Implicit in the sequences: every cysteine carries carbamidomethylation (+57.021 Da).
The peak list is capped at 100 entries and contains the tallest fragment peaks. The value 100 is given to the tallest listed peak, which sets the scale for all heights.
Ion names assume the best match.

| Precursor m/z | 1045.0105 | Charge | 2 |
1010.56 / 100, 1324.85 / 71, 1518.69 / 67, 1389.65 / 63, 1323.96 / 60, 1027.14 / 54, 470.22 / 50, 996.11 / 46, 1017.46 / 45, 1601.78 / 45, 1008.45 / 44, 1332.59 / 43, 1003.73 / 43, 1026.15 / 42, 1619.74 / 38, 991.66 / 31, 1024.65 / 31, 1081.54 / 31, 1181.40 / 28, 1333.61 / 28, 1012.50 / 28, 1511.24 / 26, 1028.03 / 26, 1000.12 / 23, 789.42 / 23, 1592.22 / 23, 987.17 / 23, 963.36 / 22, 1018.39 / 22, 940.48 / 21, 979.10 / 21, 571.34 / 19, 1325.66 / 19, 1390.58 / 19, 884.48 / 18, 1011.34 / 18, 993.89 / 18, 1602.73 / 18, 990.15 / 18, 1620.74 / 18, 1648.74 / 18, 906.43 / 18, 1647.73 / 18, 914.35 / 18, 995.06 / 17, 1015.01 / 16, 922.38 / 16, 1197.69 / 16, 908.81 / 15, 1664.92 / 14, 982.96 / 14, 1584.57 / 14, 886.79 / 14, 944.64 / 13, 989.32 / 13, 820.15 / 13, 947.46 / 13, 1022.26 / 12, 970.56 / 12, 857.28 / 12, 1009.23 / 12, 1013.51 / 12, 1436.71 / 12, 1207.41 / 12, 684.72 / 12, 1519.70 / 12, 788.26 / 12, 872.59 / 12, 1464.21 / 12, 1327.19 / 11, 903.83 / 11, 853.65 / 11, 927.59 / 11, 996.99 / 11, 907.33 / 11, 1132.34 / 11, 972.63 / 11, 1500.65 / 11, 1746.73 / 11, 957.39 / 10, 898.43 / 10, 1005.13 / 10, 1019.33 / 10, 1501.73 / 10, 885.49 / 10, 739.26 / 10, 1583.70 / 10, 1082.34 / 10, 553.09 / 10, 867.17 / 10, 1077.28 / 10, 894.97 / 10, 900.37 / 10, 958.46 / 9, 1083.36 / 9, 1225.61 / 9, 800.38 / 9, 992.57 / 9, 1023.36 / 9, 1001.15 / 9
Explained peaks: 470.22 y4; 571.34 y5 or b6; 739.26 b8-H2O; 940.48 y8-NH3; 957.39 y8; 1332.59 y11; 1333.61 y11 isotope; 1389.65 y12; 1390.58 y12 isotope; 1500.65 b14-H2O or y13-H2O; 1518.69 y13; 1519.70 y13 isotope; 1601.78 b15-H2O; 1602.73 b15-H2O isotope; 1619.74 b15; 1620.74 b15 isotope; 1647.73 y14; 1648.74 y14 isotope; 1746.73 y15
Call: LGATVEEGPDYCIITPPEK - confident, 99%
Modifications: only the fixed ones; Chemical formula: C92H145N21O32S; Matched intensity: 25%; Bonds covered: 7 of 18; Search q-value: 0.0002

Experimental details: Cleaved with trypsin. Spectra were acquired by CID fragmentation. The fragment scans are low resolution (about ±0.5 m/z).